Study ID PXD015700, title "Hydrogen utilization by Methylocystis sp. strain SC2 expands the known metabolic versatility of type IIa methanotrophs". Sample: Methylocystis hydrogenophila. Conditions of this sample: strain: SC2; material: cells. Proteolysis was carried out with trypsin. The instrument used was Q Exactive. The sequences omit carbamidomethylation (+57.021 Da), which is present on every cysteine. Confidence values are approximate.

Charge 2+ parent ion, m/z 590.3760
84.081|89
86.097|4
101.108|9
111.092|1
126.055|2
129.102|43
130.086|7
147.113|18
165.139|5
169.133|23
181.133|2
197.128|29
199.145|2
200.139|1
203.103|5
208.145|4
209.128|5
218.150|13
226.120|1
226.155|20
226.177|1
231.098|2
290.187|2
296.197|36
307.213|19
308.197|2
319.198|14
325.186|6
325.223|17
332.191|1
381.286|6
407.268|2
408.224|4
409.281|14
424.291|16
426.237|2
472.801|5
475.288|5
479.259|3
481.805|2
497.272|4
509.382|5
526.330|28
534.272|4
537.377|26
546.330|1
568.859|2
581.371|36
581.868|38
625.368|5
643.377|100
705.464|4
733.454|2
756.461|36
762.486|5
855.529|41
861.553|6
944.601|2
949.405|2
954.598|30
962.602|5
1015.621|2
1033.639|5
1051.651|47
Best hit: KPVVIPAGVTAK [99%]
Monoisotopic mass: 1178.7387 Da
Precursor error: -1.1 ppm
Intensity explained: 95%
Backbone bonds with an ion: 11 of 11
Protein: Large ribosomal subunit protein uL6 (rplF, A0ABX6EKT1)
Position in protein: 7-18
Precursor neutral mass: 1178.737 Da
Ion assignments:
84.081|89 [immonium K-17]
86.097|4 [immonium L/I]
101.108|9 [a(1)]
111.092|1 [?]
126.055|2 [?]
129.102|43 [y(1)-18]
130.086|7 [y(1)-17]
147.113|18 [y(1)]
165.139|5 [?]
169.133|23 [PV-28 internal]
181.133|2 [?]
197.128|29 [PV internal]
199.145|2 [VV internal]
200.139|1 [y(2)-18]
203.103|5 [?]
208.145|4 [b(2)-18]
209.128|5 [b(2)-17]
218.150|13 [y(2)]
226.120|1 [PAG internal]
226.155|20 [b(2)]
226.177|1 [?]
231.098|2 [?]
290.187|2 [?]
296.197|36 [PVV internal]
307.213|19 [b(3)-18]
308.197|2 [b(3)-17]
319.198|14 [y(3)]
325.186|6 [PAGV internal]
325.223|17 [b(3)]
332.191|1 [?]
381.286|6 [?]
407.268|2 [b(4)-17]
408.224|4 [?]
409.281|14 [PVVI internal]
424.291|16 [b(4)]
426.237|2 [PAGVT internal]
472.801|5 [b(10)-18^2]
475.288|5 [y(5)]
479.259|3 [?]
481.805|2 [b(10)^2]
497.272|4 [PAGVTA internal]
509.382|5 [a(5)]
526.330|28 [y(11)^2]
534.272|4 [?]
537.377|26 [b(5)]
546.330|1 [y(6)]
568.859|2 [?]
581.371|36 [precursor-18^2]
581.868|38 [precursor-17^2]
625.368|5 [y(7)-18]
643.377|100 [y(7)]
705.464|4 [b(7)]
733.454|2 [?]
756.461|36 [y(8)]
762.486|5 [b(8)]
855.529|41 [y(9)]
861.553|6 [b(9)]
944.601|2 [?]
949.405|2 [?]
954.598|30 [y(10)]
962.602|5 [b(10)]
1015.621|2 [b(11)-18]
1033.639|5 [b(11)]
1051.651|47 [y(11)]